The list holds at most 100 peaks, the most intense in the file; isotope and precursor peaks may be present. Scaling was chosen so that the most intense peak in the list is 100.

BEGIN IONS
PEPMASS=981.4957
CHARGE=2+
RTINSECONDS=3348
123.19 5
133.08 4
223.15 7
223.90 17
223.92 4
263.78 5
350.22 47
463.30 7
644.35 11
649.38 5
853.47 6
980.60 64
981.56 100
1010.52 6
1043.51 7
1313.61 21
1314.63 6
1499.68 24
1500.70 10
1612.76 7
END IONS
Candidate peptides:
  LVHLWSSETHQPVWSR (90%)
Mods: none | Monoisotopic mass: 1960.9908 Da | Bond coverage: 5 of 15 | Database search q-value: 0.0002 | Protein: Echinoderm microtubule-associated protein-like 2 (Eml2, Q7TNG5) | Measured neutral mass: 1960.977 Da
Fragment annotation:
- b3, 350.22
- b4, 463.30
- y5, 644.35
- b5, 649.38
- y8, 1010.52
- y11, 1313.61
- y12, 1499.68
- y13, 1612.76

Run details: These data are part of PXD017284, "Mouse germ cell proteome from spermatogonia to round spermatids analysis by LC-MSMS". Origin (species): Mus musculus. Sample conditions: material: male germ cells; fraction: fraction 5. Protease for the digest: trypsin. Recorded with HCD fragmentation (instrument: Q Exactive HF).